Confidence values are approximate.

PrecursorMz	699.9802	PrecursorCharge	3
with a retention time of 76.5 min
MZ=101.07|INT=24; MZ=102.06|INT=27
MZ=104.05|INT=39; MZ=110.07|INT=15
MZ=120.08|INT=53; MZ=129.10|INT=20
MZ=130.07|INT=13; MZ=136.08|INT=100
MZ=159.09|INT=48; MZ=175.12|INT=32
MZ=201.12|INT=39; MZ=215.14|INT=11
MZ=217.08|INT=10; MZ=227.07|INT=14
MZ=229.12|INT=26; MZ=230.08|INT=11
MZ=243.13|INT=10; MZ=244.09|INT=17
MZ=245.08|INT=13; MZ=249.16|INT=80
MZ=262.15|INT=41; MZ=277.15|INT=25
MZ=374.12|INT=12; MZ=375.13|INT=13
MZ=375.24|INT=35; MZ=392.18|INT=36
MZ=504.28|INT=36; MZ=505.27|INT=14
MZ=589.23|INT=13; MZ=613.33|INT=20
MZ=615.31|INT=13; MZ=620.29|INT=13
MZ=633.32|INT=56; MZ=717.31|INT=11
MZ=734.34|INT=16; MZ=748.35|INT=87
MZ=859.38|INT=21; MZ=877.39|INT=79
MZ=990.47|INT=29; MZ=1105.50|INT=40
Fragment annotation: 101.07: Q immonium, 102.06: E immonium, 104.05: M immonium, 136.08: Y immonium, 175.12: y1, 201.12: int. IS, 215.14: int. LE-CO, 217.08: int. ED-CO, 227.07: int. ED-H2O, 229.12: int. ID, 230.08: int. DN, 243.13: int. LE, 244.09: int. QD, 245.08: int. ED, 249.16: a2, 262.15: y2, 277.15: b2, 374.12: int. EDE, 375.13: int. MQD, 375.24: y3, 392.18: b3, 504.28: y4, 615.31: y5-H2O, 620.29: b5, 633.32: y5, 717.31: b6-NH3, 734.34: b6, 748.35: y6, 859.38: y7-H2O, 877.39: y7, 990.47: y8, 1105.50: y9
Assignment: YIDLDNMQDLEDEEISR
Confidence in the match: 0.99
Chemical formula: C87H136N22O36S; Calculated mass: 2096.9208 Da; Precursor error: -1.0 ppm; Matched intensity: 84%; Cleavages seen: 13 of 16; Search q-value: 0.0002

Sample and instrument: Taxon: Drosophila melanogaster. Peptides were produced with trypsin as the protease. The mass spectrometer used was Q Exactive, with HCD as the fragmentation method.